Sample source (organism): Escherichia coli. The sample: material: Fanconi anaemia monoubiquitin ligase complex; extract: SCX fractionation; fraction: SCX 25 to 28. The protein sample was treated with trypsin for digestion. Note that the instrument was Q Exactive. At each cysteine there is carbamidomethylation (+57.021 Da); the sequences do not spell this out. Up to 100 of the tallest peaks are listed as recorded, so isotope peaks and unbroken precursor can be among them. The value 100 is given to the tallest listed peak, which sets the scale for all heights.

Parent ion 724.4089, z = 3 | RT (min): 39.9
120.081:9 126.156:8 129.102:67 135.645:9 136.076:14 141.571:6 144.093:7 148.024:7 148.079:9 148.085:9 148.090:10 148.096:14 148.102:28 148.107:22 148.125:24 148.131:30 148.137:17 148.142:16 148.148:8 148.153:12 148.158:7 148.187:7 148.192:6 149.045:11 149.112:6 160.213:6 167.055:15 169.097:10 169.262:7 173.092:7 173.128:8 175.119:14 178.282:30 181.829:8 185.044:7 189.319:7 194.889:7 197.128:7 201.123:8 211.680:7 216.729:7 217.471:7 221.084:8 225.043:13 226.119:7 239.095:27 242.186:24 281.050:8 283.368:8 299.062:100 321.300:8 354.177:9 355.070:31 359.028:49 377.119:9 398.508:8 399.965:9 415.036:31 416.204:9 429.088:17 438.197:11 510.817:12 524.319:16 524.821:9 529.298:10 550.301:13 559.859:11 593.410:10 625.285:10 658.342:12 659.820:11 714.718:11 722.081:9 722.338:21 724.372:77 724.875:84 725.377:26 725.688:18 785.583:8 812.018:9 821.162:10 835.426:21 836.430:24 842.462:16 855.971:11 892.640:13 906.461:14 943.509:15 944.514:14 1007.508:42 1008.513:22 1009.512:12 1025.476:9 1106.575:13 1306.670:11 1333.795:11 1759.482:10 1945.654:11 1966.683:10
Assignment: LKLKQPANATVTAIEM(+15.99)AVEK
Confidence: 0.90
Modified residues: oxidation on M16 | Monoisotopic mass: 2170.2031 Da | Precursor mass error: +0.8 ppm | Backbone bonds with an ion: 6 of 19 | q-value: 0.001 | Observed mass: 2170.205 Da | Residues the ladder does not order: L1-K2, L3-T10, E15-K20
Fragment assignments:
y6 722.34
y7 835.43
y8 906.46
y9 1007.51
y10 1106.58
b2 242.19
y1-H2O 129.10
y5-CH4SO 529.30
y6-CH4SO 658.34
y8-CH4SO 842.46
y9-CH4SO 943.51
b5-H2O 593.41
b10-H2O^2 524.32
b10-H2O^2 13C 524.82
y9-CH4SO 13C 944.51
y9 13C 1008.51
y9 13C2 1009.51